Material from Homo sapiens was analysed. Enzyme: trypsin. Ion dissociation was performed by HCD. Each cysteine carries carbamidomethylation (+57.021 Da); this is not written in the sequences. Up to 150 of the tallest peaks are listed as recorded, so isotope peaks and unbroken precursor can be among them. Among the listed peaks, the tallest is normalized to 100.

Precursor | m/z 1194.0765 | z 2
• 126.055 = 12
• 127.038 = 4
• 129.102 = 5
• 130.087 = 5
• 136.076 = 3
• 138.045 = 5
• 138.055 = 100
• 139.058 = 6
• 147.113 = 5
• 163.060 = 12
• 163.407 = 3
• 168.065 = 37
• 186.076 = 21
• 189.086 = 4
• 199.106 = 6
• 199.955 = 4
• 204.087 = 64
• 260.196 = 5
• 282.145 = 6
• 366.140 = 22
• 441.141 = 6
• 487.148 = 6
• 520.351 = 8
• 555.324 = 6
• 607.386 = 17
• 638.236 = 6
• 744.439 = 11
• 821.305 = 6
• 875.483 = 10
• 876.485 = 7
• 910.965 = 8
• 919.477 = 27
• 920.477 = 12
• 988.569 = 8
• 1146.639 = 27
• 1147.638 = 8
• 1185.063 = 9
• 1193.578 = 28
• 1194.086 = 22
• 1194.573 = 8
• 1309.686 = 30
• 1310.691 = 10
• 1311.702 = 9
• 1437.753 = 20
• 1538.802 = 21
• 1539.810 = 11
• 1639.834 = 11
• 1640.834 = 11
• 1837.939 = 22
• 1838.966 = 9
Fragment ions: 129.102 y_1-H2O, 130.087 y_1-NH3, 136.076 Y immonium, 147.113 y_1, 189.086 b_2, 199.106 internal PT, 260.196 y_2, 520.351 y_4, 607.386 y_5, 744.439 y_6, 875.483 y_7, 876.485 y_7 13C, 910.965 y_16-NH3++, 919.477 y_16++, 988.569 y_8, 1146.639 y_10, 1147.638 y_10 13C, 1185.063 parent-NH3++, 1193.578 parent++, 1194.086 parent++ 13C, 1309.686 y_11, 1310.691 y_11 13C, 1311.702 y_11 13C2, 1437.753 y_12, 1538.802 y_13, 1539.810 y_13 13C, 1639.834 y_14, 1640.834 y_14 13C, 1837.939 y_16
ID: STMDNPTTTQYASLMHSFILK isolated at M+1
Reliability: 0.90
Modifications: none | Elemental formula: C104H164N26O34S2 | Theoretical neutral mass: 2385.1345 Da | Share of listed intensity explained: 51% | Cleavages seen: 14 of 20 | Taxon: Homo sapiens | Order not shown by the fragments: S1-T2, M3-N5, P6-T7, A12-S13, F18-I19